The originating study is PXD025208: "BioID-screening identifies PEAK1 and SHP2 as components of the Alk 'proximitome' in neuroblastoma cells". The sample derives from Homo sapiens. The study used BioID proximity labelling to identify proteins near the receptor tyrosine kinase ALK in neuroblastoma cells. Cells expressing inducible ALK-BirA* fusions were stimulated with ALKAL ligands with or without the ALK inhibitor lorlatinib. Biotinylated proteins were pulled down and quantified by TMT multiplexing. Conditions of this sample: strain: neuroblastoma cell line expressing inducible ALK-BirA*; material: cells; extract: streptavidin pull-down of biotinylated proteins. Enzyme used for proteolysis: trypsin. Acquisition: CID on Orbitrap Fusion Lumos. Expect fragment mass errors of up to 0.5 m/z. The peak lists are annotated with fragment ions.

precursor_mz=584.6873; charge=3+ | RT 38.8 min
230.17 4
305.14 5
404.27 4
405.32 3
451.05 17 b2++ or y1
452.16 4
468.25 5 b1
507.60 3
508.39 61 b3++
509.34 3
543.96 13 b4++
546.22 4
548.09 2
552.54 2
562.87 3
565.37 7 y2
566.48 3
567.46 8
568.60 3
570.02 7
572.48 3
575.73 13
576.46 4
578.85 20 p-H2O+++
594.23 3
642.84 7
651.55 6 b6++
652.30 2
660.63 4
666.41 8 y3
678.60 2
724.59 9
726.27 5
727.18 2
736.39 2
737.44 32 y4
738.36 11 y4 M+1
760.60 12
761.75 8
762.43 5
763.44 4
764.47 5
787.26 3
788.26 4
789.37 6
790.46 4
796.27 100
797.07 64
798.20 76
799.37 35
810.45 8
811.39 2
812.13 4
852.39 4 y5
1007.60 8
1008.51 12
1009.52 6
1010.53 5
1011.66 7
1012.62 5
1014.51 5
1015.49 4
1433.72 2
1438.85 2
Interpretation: (tmtpro)-YK(tmtpro)DATNK(tmtpro) 0.99
Mods: a TMTpro tag on the N-terminus, a TMTpro tag on K2 and a TMTpro tag on K7 | Elemental formula: C60[13C]21H133N13[15N]6O22 | Monoisotopic mass: 1751.0399 Da | Precursor mass error: +0.1 ppm | Explained intensity: 26% | Cleavages seen: 6 of 6 | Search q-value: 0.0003 | Source protein: Stromal interaction molecule 2 (STIM2, Q9P246) | Organism: Homo sapiens | Precursor neutral mass: 1751.040 Da